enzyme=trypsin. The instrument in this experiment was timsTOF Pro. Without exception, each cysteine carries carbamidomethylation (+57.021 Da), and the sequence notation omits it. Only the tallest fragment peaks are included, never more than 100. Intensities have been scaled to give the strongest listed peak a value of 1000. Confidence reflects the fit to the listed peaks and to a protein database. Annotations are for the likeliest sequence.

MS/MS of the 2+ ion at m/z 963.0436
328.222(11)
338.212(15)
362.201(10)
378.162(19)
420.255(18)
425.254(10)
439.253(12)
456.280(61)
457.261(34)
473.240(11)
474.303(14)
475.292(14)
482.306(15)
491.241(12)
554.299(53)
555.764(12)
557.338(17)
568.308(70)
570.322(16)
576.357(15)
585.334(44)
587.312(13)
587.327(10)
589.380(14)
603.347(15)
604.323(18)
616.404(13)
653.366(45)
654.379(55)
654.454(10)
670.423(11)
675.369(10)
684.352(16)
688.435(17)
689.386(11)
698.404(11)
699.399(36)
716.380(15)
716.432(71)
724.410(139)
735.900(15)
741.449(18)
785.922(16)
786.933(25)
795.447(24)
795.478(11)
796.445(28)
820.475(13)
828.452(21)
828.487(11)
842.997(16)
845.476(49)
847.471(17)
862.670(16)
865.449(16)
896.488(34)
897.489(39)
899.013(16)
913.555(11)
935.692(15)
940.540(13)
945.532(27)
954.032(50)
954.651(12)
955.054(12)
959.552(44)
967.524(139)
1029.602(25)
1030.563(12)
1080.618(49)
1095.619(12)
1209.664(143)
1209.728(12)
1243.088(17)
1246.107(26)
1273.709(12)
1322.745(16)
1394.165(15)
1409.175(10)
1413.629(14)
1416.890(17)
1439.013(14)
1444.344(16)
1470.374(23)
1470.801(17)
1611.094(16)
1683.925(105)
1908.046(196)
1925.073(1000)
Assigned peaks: p at 1925.073, y11 at 1209.664, y6 at 724.410, y9 at 967.524, y15 at 1683.925, b6 at 716.432, b4 at 456.280, y4 at 554.299, p-H2O++ at 954.032, y10 at 1080.618, b7 at 845.476, y5 at 653.366, b5-H2O at 585.334, b6-NH3 at 699.399, y8 at 896.488, b9 at 1029.602, y7 at 795.447, b7-NH3 at 828.452, a6 at 688.435, y14++ at 785.922, y16++ at 899.013, y12 at 1322.745, b5 at 603.347, b3-NH3 at 338.212, ILTF internal at 475.292, b8-H2O at 940.540, b4-NH3 at 439.253, ILT internal at 328.222, y3 at 425.254
Ranked matches: {"QILTFIEIATAAVEHIR": 0.99}
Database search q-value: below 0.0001
Protein: Vitellogenin-2-like (LOC116055327, A0A8D0B0Y1)
Position in protein: 253-269
Measured neutral mass: 1924.073 Da